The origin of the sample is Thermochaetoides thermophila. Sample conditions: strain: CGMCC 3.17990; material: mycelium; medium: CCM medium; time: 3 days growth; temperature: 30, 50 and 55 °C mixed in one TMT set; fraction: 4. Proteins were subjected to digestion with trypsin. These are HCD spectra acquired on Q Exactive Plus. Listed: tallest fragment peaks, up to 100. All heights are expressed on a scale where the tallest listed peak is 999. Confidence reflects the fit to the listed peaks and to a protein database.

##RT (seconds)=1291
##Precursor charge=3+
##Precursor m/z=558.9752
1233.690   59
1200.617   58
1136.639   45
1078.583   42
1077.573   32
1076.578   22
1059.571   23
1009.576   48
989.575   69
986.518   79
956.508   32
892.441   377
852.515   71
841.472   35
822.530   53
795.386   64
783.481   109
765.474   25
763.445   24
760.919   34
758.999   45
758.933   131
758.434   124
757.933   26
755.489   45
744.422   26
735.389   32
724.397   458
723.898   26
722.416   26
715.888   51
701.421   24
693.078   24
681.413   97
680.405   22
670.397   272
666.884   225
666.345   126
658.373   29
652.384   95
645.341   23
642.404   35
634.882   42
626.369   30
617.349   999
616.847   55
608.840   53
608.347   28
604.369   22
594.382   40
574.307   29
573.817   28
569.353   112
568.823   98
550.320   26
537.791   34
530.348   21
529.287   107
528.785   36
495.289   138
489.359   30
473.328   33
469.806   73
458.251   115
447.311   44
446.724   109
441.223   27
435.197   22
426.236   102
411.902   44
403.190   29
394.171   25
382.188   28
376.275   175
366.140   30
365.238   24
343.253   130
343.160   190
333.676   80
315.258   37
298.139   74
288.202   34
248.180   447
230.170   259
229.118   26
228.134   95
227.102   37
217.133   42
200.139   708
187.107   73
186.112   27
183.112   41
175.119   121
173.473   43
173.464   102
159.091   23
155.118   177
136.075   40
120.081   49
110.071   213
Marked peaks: 175.12 (y1), 458.25 (y3), 529.29 (y4), 666.35 (y5), 333.68 (y5++), 795.39 (y6), 892.44 (y7), 446.72 (y7++), 343.25 (b1), 569.35 (b3), 670.40 (b4), 783.48 (b5), 1009.58 (b7), 573.82 (b8++), 441.22 (y3-NH3), 652.38 (b4-H2O), 765.47 (b5-H2O), 315.26 (a1), 642.40 (a4), 755.49 (a5), 435.20 (PEHA internal), 110.07 (imm(H)), 159.09 (imm(W)), 230.17 (cleaved tag)
Call: [+229.1629]-IPETIPEHAPWR (secure)
Modifications: a TMT 6/10/11-plex tag on the N-terminus
Molecular formula: C75[13C]4H120N19[15N]O20
Theoretical neutral mass: 1673.9092 Da
Error: -3.3 ppm
Intensity explained: 28%
Backbone bonds with an ion: 9 of 11
Neutral mass: 1673.904 Da
Residues the ladder does not order: P2-E3, P10-W11